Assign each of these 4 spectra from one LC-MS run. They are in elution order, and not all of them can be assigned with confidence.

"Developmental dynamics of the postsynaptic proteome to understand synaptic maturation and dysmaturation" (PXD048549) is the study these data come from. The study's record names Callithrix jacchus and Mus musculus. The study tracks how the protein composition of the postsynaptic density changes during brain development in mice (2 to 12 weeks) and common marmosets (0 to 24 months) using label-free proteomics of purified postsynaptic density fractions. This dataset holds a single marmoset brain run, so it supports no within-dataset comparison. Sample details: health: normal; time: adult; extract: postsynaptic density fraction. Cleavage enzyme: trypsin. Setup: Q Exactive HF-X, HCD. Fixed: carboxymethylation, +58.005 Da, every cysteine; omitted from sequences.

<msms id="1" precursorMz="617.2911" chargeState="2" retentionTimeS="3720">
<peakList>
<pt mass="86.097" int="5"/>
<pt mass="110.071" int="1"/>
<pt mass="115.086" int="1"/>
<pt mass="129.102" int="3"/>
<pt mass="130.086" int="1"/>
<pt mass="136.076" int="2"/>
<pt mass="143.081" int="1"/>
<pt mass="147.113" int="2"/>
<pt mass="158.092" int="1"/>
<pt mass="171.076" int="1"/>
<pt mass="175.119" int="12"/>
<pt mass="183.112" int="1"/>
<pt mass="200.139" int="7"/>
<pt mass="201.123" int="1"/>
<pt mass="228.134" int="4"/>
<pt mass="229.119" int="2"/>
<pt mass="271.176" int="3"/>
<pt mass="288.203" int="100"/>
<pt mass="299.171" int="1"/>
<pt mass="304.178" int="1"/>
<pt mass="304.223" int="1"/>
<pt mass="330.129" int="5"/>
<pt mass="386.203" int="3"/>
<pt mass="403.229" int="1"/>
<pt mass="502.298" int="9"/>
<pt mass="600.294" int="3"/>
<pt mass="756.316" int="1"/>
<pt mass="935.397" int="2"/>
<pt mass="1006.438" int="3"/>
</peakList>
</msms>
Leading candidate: NLASDEQDSVR (confidence 0.70) / something unlisted (confidence 0.30)
Marked peaks: 86.097 (imm. L/I) | 158.092 (y1-NH3) | 175.119 (y1) | 200.139 (a2) | 228.134 (b2) | 271.176 (a3) | 299.171 (b3) | 386.203 (b4) | 935.397 (y8) | 1006.438 (y9)

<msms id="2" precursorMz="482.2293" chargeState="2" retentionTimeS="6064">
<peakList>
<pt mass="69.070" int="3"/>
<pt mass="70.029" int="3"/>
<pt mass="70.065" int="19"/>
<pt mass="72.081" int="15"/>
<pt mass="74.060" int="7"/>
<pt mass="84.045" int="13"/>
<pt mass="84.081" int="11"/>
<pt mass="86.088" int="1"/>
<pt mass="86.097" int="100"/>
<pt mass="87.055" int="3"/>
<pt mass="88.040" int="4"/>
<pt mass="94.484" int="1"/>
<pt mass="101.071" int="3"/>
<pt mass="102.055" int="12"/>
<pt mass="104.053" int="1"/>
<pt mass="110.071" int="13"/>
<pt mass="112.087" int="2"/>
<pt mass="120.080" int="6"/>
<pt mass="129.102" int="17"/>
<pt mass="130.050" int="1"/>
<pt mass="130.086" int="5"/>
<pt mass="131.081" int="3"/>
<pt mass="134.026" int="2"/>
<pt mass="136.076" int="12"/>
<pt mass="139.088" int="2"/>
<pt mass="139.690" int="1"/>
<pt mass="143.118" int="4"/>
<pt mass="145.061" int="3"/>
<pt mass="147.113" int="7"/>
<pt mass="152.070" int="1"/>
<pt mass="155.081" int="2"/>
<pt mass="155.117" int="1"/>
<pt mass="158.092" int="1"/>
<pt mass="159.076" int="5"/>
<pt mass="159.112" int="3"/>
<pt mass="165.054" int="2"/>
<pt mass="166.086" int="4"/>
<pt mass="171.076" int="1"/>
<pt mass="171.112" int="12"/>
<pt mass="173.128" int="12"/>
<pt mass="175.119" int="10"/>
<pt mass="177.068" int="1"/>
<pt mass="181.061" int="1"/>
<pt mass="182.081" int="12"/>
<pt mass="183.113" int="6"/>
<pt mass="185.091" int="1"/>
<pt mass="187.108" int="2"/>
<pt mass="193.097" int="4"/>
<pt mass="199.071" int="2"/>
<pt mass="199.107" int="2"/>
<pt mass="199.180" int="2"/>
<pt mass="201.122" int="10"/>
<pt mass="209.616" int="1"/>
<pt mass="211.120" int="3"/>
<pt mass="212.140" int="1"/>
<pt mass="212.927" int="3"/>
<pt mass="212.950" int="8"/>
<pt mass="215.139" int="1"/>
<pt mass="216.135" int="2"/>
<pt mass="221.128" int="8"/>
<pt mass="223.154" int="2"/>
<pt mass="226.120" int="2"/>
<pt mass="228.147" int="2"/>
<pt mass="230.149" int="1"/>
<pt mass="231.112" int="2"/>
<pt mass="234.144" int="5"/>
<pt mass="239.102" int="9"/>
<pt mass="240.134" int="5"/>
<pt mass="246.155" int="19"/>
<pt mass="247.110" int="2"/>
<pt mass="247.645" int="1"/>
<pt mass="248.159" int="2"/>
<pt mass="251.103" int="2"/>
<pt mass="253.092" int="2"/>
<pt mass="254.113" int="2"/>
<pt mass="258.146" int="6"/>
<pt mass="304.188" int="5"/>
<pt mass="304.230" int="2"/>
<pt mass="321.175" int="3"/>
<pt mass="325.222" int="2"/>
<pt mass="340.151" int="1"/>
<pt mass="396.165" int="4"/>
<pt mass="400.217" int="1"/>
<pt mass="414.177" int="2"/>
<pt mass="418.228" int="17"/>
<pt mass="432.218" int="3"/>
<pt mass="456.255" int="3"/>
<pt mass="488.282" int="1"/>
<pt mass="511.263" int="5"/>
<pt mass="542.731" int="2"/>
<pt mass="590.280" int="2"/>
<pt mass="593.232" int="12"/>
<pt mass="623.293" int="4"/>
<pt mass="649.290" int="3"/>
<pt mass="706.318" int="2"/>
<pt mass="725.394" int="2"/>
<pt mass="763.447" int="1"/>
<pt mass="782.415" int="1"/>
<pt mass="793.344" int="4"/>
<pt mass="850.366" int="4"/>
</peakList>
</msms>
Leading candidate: IGSLCADAR (confidence 0.99)
Marked peaks: 86.097 (imm. L/I) | 88.040 (imm. D) | 112.087 (imm. R-NH3) | 143.118 (a2) | 158.092 (y1-NH3) | 171.112 (b2) | 175.119 (y1) | 228.147 (y2-H2O) | 230.149 (a3) | 240.134 (b3-H2O) | 246.155 (y2) | 258.146 (b3) | 432.218 (y4) | 593.232 (y5) | 706.318 (y6) | 793.344 (y7) | 850.366 (y8)

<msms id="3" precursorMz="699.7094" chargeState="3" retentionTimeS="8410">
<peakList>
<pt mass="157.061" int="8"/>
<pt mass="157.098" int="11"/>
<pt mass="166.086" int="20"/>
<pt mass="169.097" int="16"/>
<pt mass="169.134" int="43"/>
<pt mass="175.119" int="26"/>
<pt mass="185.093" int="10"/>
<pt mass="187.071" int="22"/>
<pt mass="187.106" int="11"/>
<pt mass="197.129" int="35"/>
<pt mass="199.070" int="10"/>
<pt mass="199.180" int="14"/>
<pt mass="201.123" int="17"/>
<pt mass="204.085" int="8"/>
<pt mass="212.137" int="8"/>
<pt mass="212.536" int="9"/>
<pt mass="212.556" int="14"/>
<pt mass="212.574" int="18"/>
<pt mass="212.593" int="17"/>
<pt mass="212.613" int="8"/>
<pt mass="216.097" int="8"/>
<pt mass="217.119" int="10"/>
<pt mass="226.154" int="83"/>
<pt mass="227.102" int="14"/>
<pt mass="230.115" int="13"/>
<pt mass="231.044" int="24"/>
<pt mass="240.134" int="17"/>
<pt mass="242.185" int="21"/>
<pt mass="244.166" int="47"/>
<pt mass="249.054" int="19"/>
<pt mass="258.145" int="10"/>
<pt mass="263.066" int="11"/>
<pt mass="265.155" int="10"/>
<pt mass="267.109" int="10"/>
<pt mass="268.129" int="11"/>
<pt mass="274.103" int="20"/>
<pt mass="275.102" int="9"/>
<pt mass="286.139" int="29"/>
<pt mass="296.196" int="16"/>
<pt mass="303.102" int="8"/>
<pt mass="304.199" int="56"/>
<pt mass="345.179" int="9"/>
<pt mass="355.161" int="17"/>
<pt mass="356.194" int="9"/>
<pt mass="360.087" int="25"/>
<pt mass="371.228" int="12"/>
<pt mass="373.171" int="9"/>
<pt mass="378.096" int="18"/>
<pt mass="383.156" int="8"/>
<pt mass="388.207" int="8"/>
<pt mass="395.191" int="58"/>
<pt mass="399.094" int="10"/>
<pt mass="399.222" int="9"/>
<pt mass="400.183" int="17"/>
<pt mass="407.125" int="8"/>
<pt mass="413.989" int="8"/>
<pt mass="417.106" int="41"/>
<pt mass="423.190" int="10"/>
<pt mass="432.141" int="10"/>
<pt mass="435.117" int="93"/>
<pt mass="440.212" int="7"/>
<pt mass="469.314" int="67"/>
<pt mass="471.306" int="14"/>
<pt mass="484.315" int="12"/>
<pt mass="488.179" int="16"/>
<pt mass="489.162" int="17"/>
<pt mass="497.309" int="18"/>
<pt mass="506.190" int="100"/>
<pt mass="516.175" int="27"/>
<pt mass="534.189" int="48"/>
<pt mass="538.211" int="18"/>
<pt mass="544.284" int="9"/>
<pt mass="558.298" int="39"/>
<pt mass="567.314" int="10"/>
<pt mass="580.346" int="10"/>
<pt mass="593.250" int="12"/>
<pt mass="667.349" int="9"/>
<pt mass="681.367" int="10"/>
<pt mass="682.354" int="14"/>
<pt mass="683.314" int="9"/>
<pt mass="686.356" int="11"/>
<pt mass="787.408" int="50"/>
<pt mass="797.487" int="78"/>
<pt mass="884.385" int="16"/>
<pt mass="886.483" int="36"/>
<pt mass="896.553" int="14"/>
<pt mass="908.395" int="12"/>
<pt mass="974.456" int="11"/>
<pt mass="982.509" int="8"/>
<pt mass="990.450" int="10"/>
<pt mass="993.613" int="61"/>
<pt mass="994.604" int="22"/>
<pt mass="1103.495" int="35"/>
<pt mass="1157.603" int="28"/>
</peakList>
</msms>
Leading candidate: IKELNNTCEPVVTQPKPK as its M+1 isotope (confidence 0.99)
Marked peaks: 226.154 (y2-H2O) | 242.185 (b2) | 244.166 (y2) | 371.228 (b3) | 469.314 (y4) | 484.315 (b4) | 497.309 (y9++) | 580.346 (b5-H2O) | 797.487 (y7) | 896.553 (y8) | 974.456 (b8) | 993.613 (y9) | 1103.495 (b9)

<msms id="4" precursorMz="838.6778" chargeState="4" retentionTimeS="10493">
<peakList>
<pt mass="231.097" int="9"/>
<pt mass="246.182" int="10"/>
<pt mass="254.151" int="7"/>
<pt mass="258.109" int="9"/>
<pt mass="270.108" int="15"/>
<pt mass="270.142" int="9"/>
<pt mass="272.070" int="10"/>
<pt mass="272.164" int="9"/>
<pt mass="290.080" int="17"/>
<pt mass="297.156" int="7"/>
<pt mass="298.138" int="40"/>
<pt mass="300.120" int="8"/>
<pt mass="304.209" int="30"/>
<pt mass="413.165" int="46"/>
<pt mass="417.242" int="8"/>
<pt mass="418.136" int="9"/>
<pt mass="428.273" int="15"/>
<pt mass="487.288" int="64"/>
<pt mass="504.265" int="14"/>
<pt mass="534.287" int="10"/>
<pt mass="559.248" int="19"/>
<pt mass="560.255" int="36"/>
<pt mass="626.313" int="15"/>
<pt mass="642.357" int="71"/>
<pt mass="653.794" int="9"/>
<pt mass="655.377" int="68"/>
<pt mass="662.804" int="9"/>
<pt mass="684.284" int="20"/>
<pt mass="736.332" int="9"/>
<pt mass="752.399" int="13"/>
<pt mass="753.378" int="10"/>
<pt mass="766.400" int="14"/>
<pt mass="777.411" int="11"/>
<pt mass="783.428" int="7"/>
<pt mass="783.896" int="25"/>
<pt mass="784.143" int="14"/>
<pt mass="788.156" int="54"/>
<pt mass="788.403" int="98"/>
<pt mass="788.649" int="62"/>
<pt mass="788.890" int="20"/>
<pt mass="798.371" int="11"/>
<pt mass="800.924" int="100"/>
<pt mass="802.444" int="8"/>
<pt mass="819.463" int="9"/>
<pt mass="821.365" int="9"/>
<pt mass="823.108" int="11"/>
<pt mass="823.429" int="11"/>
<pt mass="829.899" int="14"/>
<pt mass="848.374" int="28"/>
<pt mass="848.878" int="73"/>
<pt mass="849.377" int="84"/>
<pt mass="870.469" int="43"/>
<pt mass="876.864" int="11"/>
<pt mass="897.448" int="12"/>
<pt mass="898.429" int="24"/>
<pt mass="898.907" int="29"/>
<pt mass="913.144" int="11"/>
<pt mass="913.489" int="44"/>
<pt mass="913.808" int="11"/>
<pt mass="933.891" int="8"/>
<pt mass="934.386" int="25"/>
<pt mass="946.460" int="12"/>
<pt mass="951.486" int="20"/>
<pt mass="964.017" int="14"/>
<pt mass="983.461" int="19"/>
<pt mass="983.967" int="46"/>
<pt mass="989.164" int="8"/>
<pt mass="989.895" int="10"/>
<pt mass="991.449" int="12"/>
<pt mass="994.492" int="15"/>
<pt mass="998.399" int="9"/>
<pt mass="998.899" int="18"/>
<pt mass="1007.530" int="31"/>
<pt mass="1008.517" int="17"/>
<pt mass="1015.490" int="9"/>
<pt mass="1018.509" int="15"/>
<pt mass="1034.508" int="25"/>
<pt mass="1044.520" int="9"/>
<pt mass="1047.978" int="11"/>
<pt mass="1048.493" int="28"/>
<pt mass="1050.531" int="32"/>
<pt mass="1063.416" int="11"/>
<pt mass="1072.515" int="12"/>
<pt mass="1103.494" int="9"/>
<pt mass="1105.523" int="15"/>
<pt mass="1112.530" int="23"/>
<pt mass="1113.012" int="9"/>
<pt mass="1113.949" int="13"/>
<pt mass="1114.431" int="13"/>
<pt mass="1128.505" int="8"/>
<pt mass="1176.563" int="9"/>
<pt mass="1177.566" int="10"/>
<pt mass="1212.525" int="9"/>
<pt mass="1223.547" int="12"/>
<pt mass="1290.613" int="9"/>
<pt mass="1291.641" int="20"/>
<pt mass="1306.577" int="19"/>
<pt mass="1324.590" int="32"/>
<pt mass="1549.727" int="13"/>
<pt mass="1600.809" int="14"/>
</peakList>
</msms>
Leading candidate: TTPAEN[Deamidated]GVNHTTSLTPKPPSQALHSQPAPGSVK as its M+1 isotope (confidence 0.75) / TTPAENGVN[Deamidated]HTTSLTPKPPSQALHSQPAPGSVK as its M+1 isotope (confidence 0.10) / something unlisted (confidence 0.15)
Marked peaks (best match): 246.182 (y2) | 272.164 (a3) | 297.156 (internal QPA) | 298.138 (internal PAE) | 413.165 (internal PAEN[Deamidated]) | 487.288 (y5) | 504.265 (y10++) | 534.287 (y16+++) | 655.377 (y7) | 752.399 (y15++) | 766.400 (y8-NH3) | 783.428 (y8) | 800.924 (y16++) | 870.469 (y9) | 913.489 (y18++) | 964.017 (y19++) | 1007.530 (y10)